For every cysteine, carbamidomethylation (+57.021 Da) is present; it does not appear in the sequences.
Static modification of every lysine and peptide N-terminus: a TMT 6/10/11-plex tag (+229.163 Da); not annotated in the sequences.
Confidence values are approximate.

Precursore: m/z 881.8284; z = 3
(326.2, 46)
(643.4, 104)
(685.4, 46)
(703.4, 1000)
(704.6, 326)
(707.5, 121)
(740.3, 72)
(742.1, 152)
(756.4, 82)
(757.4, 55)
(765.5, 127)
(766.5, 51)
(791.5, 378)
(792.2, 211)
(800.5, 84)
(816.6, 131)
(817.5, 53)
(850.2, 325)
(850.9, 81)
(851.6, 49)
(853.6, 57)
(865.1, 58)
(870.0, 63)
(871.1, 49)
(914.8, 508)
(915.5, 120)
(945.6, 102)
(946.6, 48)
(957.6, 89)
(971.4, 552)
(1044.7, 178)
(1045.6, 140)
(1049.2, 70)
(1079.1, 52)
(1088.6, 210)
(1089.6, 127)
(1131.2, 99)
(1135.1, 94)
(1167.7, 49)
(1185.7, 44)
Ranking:
1. QLTALSNMPVESVVELPETK [0.90]
PTMs: only the fixed ones | Chemical formula: C111[13C]8H201N25[15N]2O37S | Theoretical neutral mass: 2642.4606 Da | Mass error: +1.0 ppm | Share of listed intensity explained: 73% | Bonds covered: 10 of 19 | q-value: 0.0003 | Protein: Aminopeptidase M1-D (PAPYR_6207, A0ABQ8UFP6) | Species: Paratrimastix pyriformis
What each peak is:
703.4	y4
816.6	y5
945.6	y6
1044.7	y7
643.4	b4
756.4	b5
957.6	b7
1088.6	b8
1185.7	b9
707.5	b11 2+
800.5	b13 2+
850.2	b14 2+
914.8	b15 2+
971.4	b16 2+
685.4	y4-H2O
1167.7	b9-H2O
742.1	b12-H2O 2+
791.5	b13-H2O 2+
817.5	y5 isotope
946.6	y6 isotope
1045.6	y7 isotope
1089.6	b8 isotope

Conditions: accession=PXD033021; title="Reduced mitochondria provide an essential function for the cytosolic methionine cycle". Source species: Paratrimastix pyriformis. Sample conditions: material: cells; tmt channels: differential centrifugation subcellular fractions (LOPIT). The proteins had been digested by trypsin. Spectra were recorded on Orbitrap Fusion using CID fragmentation. Fragment masses are of low resolution, good to about 0.5 m/z.